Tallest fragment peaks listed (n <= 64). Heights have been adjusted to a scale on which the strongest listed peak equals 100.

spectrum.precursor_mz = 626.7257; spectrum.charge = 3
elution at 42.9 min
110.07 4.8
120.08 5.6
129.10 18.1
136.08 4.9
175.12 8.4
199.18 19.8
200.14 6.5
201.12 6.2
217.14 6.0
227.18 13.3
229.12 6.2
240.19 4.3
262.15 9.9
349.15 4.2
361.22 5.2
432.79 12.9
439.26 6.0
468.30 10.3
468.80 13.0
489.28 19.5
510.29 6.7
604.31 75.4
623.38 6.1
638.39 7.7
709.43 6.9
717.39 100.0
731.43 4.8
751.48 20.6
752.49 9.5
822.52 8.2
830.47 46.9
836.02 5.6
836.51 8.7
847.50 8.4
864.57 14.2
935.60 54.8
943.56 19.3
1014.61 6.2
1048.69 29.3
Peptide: ILAKPIDLALLLDQVSR (near certain)
Elemental formula: C86H152N22O24; Theoretical neutral mass: 1877.1350 Da; Backbone bonds with an ion: 11 of 16; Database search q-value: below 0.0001; From protein: Stage 0 sporulation protein A homolog (DEACI_0843, A0A8S0W511); Taxon: Acididesulfobacillus acetoxydans; Order taken from the database: A3-D7
Peak labels:
ion	m/z
y1	175.12
a2	199.18
internal-AK	200.14
internal-ID-CO	201.12
b2	227.18
internal-ID	229.12
y2	262.15
y3	361.22
b8(2+)	432.79
internal-PIDL	439.26
b9(2+)	468.30
y4	489.28
y5	604.31
y6	717.39
b7	751.48
y7	830.47
b8	864.57
b9	935.60
y8	943.56
y9	1014.61
b10	1048.69

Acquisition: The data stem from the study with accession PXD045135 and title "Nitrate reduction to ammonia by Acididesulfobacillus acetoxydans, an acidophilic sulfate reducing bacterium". Species sampled: Acididesulfobacillus acetoxydans. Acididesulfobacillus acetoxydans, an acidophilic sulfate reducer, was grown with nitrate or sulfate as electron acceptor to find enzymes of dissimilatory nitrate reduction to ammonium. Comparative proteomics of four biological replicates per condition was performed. Sample conditions: strain: DSM 29876; material: cells; medium: anoxic basal medium with glycerol and yeast extract; time: mid-exponential phase; treatment: nitrate as electron acceptor (20 mM nitrate). The protease here was trypsin. Note that the data were acquired on Orbitrap Exploris 480 with HCD fragmentation.